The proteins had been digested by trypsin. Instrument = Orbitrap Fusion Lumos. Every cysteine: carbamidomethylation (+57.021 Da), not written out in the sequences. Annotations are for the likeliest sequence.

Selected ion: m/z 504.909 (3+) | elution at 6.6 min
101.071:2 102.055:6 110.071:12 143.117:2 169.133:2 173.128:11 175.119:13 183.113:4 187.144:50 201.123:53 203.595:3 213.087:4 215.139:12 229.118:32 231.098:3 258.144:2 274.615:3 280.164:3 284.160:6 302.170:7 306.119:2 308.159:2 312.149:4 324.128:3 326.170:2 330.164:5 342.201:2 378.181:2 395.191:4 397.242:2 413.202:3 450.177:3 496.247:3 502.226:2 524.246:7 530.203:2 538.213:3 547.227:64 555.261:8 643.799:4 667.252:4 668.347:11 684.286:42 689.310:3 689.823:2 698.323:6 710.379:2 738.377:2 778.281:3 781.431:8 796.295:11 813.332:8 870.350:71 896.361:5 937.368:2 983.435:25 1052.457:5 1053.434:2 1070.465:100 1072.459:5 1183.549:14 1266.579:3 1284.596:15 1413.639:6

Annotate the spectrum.
102.055 Imm-E | 110.071 Imm-H | 175.119 y1 | 187.144 int TI-CO | 201.123 a2 | 213.087 int ET-H2O | 215.139 int TI | 229.118 b2 | 231.098 int ET | 258.144 int SLG | 302.170 a3 | 306.119 int GEH-H2O | 324.128 int GEH | 330.164 b3 | 395.191 y10 3+ | 450.177 y3 | 530.203 y4-NH3 | 547.227 y4 | 684.286 y5 | 698.323 y12-H2O 2+ | 796.295 y6-NH3 | 813.332 y6 | 870.350 y7 | 983.435 y8 | 1052.457 y9-H2O | 1053.434 y9-NH3 | 1070.465 y9 | 1183.549 y10 | 1266.579 y11-H2O | 1284.596 y11 | 1413.639 y12

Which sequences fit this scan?
VETISLGEHPCDR
Posterior probability: 0.99